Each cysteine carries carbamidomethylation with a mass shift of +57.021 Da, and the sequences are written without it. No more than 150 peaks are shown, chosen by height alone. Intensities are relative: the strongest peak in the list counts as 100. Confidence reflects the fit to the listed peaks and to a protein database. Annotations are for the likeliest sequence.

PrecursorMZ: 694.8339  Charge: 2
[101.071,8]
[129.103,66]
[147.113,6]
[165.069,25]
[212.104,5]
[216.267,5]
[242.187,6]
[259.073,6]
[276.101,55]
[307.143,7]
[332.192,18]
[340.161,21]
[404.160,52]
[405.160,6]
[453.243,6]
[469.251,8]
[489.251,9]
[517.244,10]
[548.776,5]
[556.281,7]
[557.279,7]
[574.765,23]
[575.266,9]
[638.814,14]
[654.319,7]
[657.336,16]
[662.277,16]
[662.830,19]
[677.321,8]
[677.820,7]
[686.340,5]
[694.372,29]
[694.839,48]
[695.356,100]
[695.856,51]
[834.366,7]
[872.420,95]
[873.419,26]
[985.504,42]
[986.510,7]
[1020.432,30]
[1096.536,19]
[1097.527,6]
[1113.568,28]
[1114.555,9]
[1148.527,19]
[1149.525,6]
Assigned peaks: y1 +K = 147.113, y3 +GQ = 332.192, y4 +H = 469.251, y5 +S = 556.281, y6 +T = 657.336, y8 +SQ = 872.420, y9 +I = 985.504, y10 +Q = 1113.568, b2 +M(+15.99)Q = 276.101, b3 +Q = 404.160, b4 +I = 517.244, y1-18 = 129.103, y10-17 = 1096.536, y10-17^2+ = 548.776, b2-64 = 212.104, b2-17 = 259.073, b3-64 = 340.161, b4-64 = 453.243, a4 = 489.251, p-64^2+ = 662.830, imm. Q = 101.071, b3 isotope = 405.160, y8 isotope = 873.419, y9 isotope = 986.510
Peptide matches:
1. M(+15.99)QQISQTSHGQK: high, 99%
Chemical formula: C55H93N19O21S; Theoretical neutral mass: 1387.6514 Da; Bond coverage: 8 of 11; Source protein: Eukaryotic translation initiation factor 3 subunit A (100116055, A0A7M7GFH7); Observed mass: 1387.653 Da
Apparently also in the isolation window: IKKGEATPEECK, 2+, precursor 695.36. Ions: b2 = 242.187, y2 = 307.143, y5 = 662.277, y7 = 834.366, y9 = 1020.432, y10 = 1148.527

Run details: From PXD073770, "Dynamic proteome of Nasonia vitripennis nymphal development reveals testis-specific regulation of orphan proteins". The sample was obtained from Nasonia vitripennis. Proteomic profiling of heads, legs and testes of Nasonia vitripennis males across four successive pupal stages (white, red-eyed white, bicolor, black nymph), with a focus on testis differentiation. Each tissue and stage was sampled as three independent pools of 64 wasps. Proteolytic enzyme: trypsin. The instrument was Q Exactive HF.